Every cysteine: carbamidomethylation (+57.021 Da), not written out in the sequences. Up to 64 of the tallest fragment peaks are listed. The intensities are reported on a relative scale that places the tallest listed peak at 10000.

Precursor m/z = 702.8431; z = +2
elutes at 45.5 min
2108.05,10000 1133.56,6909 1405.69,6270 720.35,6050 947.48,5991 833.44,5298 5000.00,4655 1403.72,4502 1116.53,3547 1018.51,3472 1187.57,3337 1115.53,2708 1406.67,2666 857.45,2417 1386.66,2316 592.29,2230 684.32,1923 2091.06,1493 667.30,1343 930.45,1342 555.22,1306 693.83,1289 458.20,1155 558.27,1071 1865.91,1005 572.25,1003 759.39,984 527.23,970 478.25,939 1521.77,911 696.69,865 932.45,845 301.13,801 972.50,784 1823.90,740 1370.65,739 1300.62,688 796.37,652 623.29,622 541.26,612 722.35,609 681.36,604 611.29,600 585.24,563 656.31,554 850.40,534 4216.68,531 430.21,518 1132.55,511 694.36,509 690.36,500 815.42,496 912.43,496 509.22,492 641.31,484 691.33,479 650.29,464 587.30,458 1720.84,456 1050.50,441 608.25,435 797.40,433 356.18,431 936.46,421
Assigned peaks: a4 at 430.21 | b4 at 458.20 | y4 at 478.25 | b5-NH3 at 555.22 | b5 at 572.25 | y5 at 592.29 | p-H2O²⁺ at 693.83 | y6 at 720.35 | b7-NH3 at 796.37 | y7-H2O at 815.42 | y7 at 833.44 | y8-NH3 at 930.45 | y8 at 947.48 | y9-NH3 at 1116.53 | y9 at 1133.56
Sequence: DGVWNLQNETTK
Probability: 0.99
Chemical formula: C60H93N17O22; Cleavages seen: 6 of 11; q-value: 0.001; Precursor neutral mass: 1403.672 Da
Looks chimeric with: AFHNDVLGEFEK [z=2] - b5 at 585.24 | y8 at 936.46 | y9 at 1050.50 | y10 at 1187.57

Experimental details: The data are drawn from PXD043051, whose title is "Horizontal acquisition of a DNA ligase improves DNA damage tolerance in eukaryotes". Species of origin: Adineta vaga. The sample: material: whole animal soluble protein extract. Proteins were digested with trypsin. Instrument = timsTOF Pro.